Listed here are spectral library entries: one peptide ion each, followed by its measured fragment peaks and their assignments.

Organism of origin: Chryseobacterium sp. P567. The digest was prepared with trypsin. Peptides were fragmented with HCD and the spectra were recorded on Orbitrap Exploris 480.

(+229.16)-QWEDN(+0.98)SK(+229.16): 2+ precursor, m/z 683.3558
112.055   3
134.399   3
134.512   4
134.622   4
155.126   2
156.123   3
157.132   2
159.092   2 (imm. W)
173.149   16
175.156   6
186.153   7
188.159   5
202.078   11
229.167   3
230.170   100 (intact tag)
247.197   7
248.180   2
330.234   32 (a1)
330.271   2
357.225   4
358.229   75 (b1)
376.276   17 (y1)
444.257   2
463.308   90 (y2)
515.295   7
516.312   10 (a2)
544.308   17 (b2)
560.321   3 (y3-H2O)
578.334   40 (y3)
612.348   3
645.356   5 (a3)
655.390   6
673.351   21 (b3)
674.843   19 (prec-NH3 2+)
690.378   2
693.361   26 (y4)
788.376   40 (b4)
804.393   4 (y5-H2O)
806.389   3
822.401   26 (y5)
831.420   3
852.355   2
853.365   3
854.365   4
886.380   3 (b5-NH3)
903.403   62 (b5)
962.442   2 (a6)
990.436   9 (b6)
1007.466   2
1008.480   65 (y6)
1055.469   3
1057.470   2
1118.529   5
1119.517   9
1136.542   21
1175.553   2
1180.557   3
1191.557   10
1193.565   20
1207.581   6
1208.580   14
1209.579   73
1210.587   90
1211.586   94
Est. probability: 99%

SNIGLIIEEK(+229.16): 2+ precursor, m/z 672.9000
110.071   8
115.050   5
120.081   9
157.061   4
171.113   6 (internal IG)
174.087   4 (a2)
185.055   6 (b2-NH3)
197.055   5
199.180   5 (internal LI-CO)
200.139   4 (internal NI-CO)
202.082   60 (b2)
215.066   33
227.175   3 (internal LI)
228.134   5 (internal NI)
230.170   23 (intact tag)
239.175   4
258.108   3
270.144   8
284.197   13 (internal IGL)
285.156   4 (internal NIG)
286.103   48
297.155   3 (b3-H2O)
313.150   5
313.713   6
315.166   10 (b3)
327.166   5
337.151   6
344.193   3 (a4)
354.178   11 (b4-H2O)
355.161   14 (b4-NH3)
369.286   3
372.188   22 (b4)
376.275   49 (y1)
383.229   6
399.187   6
399.737   3
440.250   12
450.234   5
457.276   11 (a5)
467.260   6 (b5-H2O)
468.244   11 (b5-NH3)
473.270   4
473.772   10
485.271   14 (b5)
487.308   3 (y6 2+)
489.359   15
505.318   35 (y2)
530.315   4
553.334   4
565.831   3
581.329   5 (b6-NH3)
598.353   3 (b6)
616.350   7 (y3-H2O)
626.418   12
634.360   61 (y3)
747.444   100 (y4)
798.465   11
799.467   12
860.527   57 (y5)
945.534   7
946.536   16
973.613   10 (y6)
1030.633   29 (y7)
1059.619   3
Est. probability: 99%

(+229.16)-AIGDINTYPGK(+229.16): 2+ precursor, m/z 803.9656
110.071   3
136.076   6 (imm. Y)
173.150   3
175.156   2
176.160   3
186.153   2
202.078   16
227.102   3
229.093   2
230.170   47 (intact tag)
273.212   11 (a1)
301.207   34 (b1)
344.120   6
376.231   2
376.276   19 (y1)
386.296   7 (a2)
414.291   18 (b2)
433.297   5 (y2)
471.311   6 (b3)
489.324   2
497.365   2
514.354   3
529.347   2
530.350   100 (y3)
539.339   2
586.339   56 (b4)
663.389   2
675.352   2
691.395   2
693.413   18 (y4)
699.423   12 (b5)
759.427   3
776.398   3
781.945   3
785.473   3 (a6)
794.458   10 (y5)
795.453   17 (prec-NH3 2+)
813.465   18 (b6)
870.488   4
874.449   2
875.416   2
886.517   5 (a7)
891.478   2 (y6-NH3)
896.505   7 (b7-H2O)
908.502   13 (y6)
914.513   21 (b7)
1021.587   18 (y7)
1031.569   3
1032.558   2
1033.551   4
1037.515   6
1049.582   10 (a8)
1059.566   10 (b8-H2O)
1077.577   20 (b8)
1136.613   3 (y8)
1193.634   12 (y9)
1231.644   3 (b10)
1306.718   8 (y10)
1377.758   5
1432.772   3
1434.790   3
1448.794   6
1449.794   11
1451.800   16
Est. probability: 99%

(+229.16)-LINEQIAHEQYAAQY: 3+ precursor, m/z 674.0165
110.071   54 (imm. H)
115.086   4 (internal AA-CO)
119.049   5
120.081   5
136.076   82 (imm. Y)
143.081   5 (internal AA)
165.054   27
181.108   4 (internal AH-CO)
182.081   45 (y1)
183.076   4
200.103   13 (internal AQ)
200.139   5
202.077   7
209.103   5 (internal AH)
230.170   14 (intact tag)
247.107   17
258.108   4 (internal EQ)
267.109   8 (internal HE)
292.129   30 (y2-H2O)
293.113   28 (y2-NH3)
310.139   6 (y2)
338.145   6 (internal AHE)
343.254   11 (b1)
358.729   4
364.150   4 (y3-NH3)
376.276   6
377.157   5 (internal HEQ-H2O)
395.167   8 (internal HEQ)
414.245   6
456.338   10 (b2)
466.204   5 (internal AHEQ)
470.787   7
560.837   13
570.381   10 (b3)
574.834   31 (b8 2+)
625.358   11
629.266   6
639.356   60 (b9 2+)
647.869   27
665.408   4
689.388   15
689.889   15
694.381   5 (b10-H2O 2+)
694.876   7 (b10-NH3 2+)
699.423   11 (b4)
703.385   100 (b10 2+)
716.455   5
762.407   6
762.915   7
770.919   23
776.406   5 (b11-NH3 2+)
784.916   35 (b11 2+)
785.417   38 (b11 2+ 13C)
799.485   4 (a5)
811.925   4 (b12-NH3 2+)
820.434   19 (b12 2+)
820.935   21 (b12 2+ 13C)
827.480   34 (b5)
855.953   4 (b13 2+)
877.497   4
878.500   5
940.565   29 (b6)
1011.602   52 (b7)
1148.662   4 (b8)
Est. probability: 99%